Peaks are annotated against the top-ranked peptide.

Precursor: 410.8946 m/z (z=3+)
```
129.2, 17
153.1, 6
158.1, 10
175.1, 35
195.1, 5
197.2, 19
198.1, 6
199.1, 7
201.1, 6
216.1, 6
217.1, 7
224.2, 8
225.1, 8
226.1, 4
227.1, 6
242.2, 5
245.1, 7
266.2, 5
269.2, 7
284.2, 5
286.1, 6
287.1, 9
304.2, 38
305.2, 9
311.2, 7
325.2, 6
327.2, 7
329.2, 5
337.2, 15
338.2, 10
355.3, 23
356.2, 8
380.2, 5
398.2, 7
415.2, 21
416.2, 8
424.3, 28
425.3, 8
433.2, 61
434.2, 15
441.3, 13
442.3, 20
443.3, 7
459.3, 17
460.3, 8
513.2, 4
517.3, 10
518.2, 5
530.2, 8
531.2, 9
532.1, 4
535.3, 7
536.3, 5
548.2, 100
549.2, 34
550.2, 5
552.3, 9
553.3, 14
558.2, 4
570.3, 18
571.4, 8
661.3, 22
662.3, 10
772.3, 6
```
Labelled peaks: [(175.1, "y1"), (304.2, "y2"), (433.2, "y3"), (217.1, "y3++"), (548.2, "y4"), (661.3, "y5"), (242.2, "b2"), (355.3, "b3"), (442.3, "b4"), (570.3, "b5"), (158.1, "y1-NH3"), (287.1, "y2-NH3"), (415.2, "y3-H2O"), (530.2, "y4-H2O"), (531.2, "y4-NH3"), (224.2, "b2-H2O"), (337.2, "b3-H2O"), (424.3, "b4-H2O"), (553.3, "b5-NH3"), (327.2, "a3"), (356.2, "b3 isotope"), (434.2, "y3 isotope"), (443.3, "b4 isotope"), (532.1, "y4-NH3 isotope"), (549.2, "y4 isotope"), (571.4, "b5 isotope"), (662.3, "y5 isotope")]
Top candidate: KLLSQLDEER
Probability: 0.99
Theoretical neutral mass: 1229.6616 Da; Precursor error: +0.3 ppm; Backbone bonds with an ion: 8 of 9; From protein: Glucose-6-phosphate 1-dehydrogenase (zwf, Q118F3); Location: 116-125; Species: Trichodesmium erythraeum

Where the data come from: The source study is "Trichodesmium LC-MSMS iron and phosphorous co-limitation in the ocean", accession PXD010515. In terms of species, the sample is from Trichodesmium erythraeum IMS101. Peptides were produced with trypsin as the protease. Source instrument: Orbitrap Fusion. Low-resolution MS/MS; allow 0.5 m/z on fragment masses.